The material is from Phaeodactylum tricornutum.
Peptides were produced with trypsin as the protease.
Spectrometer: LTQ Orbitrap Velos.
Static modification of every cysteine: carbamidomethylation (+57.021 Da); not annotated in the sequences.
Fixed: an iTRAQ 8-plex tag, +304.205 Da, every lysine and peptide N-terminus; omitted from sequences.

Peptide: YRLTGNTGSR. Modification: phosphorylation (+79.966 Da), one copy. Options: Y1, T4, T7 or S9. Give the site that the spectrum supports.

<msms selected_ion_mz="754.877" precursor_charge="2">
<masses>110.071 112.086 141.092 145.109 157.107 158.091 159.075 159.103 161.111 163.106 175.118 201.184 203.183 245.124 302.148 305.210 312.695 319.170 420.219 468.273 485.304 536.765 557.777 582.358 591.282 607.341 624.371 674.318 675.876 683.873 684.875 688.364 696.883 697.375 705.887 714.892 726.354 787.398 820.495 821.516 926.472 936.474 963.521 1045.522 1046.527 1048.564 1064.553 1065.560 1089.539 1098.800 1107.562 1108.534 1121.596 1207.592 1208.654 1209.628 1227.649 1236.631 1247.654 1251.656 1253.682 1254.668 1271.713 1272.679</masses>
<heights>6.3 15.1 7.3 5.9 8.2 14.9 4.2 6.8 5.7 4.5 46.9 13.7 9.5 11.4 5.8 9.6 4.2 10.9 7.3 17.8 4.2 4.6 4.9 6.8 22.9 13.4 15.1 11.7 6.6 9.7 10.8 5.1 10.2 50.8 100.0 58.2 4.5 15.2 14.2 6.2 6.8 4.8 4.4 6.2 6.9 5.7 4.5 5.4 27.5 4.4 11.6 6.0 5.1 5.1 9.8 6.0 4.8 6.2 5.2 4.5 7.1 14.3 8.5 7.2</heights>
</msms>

YRLT(ph)GNTGSR, with T4 as the site. The signal assigned to b1 at 468.273 and b2 at 624.371 is compatible with T4 and not with Y1. Looking at y4 at 420.219, y6 at 591.282 and b6 at 1089.539, the match is with T4, not with T7. Modification at T4 explains y3 at 319.170, y6 at 591.282 and b6 at 1089.539; modification at S9 does not.

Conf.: 99%
Explained peaks:
ion	m/z
y1	175.118
y3	319.170
y4	420.219
y6	591.282
b1	468.273
b2	624.371
b6	1089.539
y1-H2O	157.107
y1-NH3	158.091
y2-NH3	245.124
y3-NH3	302.148
y7-H3PO4	674.318
y8-H3PO4	787.398
b2-NH3	607.341
b4-H3PO4	820.495
b6-NH3²⁺	536.765
precursor-H3PO4²⁺	705.887
int. TG	159.075
immonium R-NH3	112.086
tag ion	305.210